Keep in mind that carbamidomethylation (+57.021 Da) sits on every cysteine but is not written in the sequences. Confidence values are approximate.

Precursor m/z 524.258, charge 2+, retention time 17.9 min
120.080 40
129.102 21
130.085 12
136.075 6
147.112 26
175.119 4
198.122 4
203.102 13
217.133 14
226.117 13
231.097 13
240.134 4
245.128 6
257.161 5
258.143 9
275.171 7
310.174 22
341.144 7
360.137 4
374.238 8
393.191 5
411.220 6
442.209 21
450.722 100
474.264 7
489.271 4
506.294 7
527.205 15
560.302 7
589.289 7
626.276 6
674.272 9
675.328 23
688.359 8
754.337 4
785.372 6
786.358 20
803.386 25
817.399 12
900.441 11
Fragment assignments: 120.080 = F immonium, 129.102 = y1-H2O+, 130.085 = y1-NH3+, 147.112 = y1+, 198.122 = int PQ-CO, 217.133 = a2+, 226.117 = int PQ, 245.128 = b2+, 257.161 = y2-H2O+, 258.143 = y2-NH3+, 275.171 = y2+, 341.144 = int PQD, 374.238 = y3+, 393.191 = y7-H2O++, 442.209 = y8-NH3++, 450.722 = y8++, 527.205 = int PQDAD, 560.302 = y5+, 626.276 = int PQDADV, 674.272 = b6+, 675.328 = y6+, 785.372 = y7-H2O+, 786.358 = y7-NH3+, 803.386 = y7+, 900.441 = y8+
Peptide: FPQDADVQK, very high, 99%
PTMs: none; Formula: C46H70N12O16; Theoretical neutral mass: 1046.5033 Da; Matched intensity: 77%; Cleavages seen: 7 of 8; Protein match: FACT complex subunit spt-16 (spt-16, Q9N5R9)

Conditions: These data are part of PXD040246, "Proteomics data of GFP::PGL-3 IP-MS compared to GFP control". The sample was taken from Caenorhabditis elegans. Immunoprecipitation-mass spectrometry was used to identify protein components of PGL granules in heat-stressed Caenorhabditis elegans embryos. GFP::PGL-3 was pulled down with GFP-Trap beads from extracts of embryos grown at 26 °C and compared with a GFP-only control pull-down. Sample details: material: embryos; treatment: heat stress (26 °C); extract: GFP-Trap immunoprecipitation. Peptides were produced with trypsin as the protease. MS/MS on Orbitrap Exploris 480, fragmentation by HCD.